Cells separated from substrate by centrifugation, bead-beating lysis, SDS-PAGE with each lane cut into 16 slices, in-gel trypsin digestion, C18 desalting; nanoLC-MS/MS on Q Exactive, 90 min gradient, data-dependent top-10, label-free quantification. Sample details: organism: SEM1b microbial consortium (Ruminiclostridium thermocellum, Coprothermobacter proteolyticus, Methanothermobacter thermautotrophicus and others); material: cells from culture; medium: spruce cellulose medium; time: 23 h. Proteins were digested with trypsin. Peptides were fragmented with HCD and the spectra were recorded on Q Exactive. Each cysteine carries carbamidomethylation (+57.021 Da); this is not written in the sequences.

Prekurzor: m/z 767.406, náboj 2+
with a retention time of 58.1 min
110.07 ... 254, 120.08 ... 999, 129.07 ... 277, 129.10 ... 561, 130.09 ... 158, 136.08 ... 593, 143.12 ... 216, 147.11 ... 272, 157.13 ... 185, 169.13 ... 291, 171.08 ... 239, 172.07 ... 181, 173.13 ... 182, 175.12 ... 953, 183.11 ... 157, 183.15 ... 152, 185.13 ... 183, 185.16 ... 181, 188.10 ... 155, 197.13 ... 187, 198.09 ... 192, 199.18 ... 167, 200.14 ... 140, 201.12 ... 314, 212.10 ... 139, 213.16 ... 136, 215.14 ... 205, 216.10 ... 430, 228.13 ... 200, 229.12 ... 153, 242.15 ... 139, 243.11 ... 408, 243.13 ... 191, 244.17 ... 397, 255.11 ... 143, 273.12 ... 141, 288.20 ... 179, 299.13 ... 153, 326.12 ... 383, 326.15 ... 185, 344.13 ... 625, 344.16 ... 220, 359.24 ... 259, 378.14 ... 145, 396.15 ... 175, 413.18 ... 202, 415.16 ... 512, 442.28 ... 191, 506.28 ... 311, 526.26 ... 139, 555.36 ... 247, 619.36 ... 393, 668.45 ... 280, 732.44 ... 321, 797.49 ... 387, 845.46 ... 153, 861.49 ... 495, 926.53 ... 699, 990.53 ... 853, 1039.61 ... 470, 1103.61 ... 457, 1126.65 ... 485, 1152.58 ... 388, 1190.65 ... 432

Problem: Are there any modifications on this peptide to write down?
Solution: Yes, the peptide has oxidation on M11.

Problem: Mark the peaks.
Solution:
129.07 b2
175.12 y1
243.11 b3
255.11 internal GNT-H2O
273.12 internal GNT
288.20 y2
326.15 b4-H2O
344.16 b4
359.24 y3
413.18 b5-H2O
442.28 y4-CH4SO
506.28 y4
526.26 b6-H2O
555.36 y5-CH4SO
619.36 y5
668.45 y6-CH4SO
732.44 y6
797.49 y7-CH4SO
861.49 y7
926.53 y8-CH4SO
990.53 y8
1039.61 y9-CH4SO
1103.61 y9
1126.65 y10-CH4SO
1190.65 y10

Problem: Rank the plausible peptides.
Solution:
* AGNTSLEELIM(+15.99)ALR (0.99)